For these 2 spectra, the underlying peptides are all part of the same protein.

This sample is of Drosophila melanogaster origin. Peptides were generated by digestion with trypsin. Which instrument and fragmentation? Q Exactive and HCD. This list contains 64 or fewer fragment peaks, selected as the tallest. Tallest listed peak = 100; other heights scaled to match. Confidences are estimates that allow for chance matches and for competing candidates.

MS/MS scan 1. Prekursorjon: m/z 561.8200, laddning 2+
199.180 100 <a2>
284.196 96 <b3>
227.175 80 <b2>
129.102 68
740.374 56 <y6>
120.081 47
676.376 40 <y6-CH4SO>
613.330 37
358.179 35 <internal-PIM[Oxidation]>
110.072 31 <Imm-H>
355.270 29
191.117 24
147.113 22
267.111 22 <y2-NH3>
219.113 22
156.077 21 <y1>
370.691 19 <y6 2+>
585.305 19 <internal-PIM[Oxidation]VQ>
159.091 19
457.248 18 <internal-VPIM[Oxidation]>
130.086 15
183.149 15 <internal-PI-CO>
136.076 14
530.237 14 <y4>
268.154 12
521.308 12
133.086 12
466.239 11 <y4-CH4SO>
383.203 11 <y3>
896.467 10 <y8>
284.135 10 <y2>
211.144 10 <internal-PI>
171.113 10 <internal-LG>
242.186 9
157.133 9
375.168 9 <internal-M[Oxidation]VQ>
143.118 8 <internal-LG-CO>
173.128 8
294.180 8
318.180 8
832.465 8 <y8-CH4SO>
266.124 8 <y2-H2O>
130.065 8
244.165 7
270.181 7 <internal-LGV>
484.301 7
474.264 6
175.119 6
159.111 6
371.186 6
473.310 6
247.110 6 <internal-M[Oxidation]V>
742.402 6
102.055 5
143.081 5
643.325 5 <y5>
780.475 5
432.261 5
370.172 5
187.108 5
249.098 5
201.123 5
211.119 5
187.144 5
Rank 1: LLGVPIM[Oxidation]VQH, 99%

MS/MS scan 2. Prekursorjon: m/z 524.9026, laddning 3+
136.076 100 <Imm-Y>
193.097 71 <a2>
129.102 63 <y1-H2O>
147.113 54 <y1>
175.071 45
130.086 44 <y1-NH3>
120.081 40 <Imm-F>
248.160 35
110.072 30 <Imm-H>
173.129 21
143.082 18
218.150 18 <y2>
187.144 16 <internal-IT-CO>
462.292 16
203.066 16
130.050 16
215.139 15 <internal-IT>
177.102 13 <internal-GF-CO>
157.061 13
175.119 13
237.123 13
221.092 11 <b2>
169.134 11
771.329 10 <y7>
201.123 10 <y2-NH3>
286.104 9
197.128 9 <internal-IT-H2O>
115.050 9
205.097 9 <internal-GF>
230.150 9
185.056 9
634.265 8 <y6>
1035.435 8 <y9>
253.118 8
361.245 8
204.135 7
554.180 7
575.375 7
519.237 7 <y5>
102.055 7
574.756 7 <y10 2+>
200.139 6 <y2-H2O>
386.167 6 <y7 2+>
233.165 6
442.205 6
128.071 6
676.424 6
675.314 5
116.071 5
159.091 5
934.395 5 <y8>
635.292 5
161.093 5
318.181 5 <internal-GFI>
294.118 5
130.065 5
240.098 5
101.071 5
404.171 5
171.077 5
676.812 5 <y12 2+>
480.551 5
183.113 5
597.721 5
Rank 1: GYGFITYHN[Deamidated]ADDAK, 98%

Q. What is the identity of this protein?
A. Caper, isoform A (Caper, Q9VM49).

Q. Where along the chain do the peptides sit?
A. LLGVPIMVQH (302-311), GYGFITYHNADDAK (377-390).

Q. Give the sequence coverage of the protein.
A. The covered part amounts to 24 of 594 residues (4%).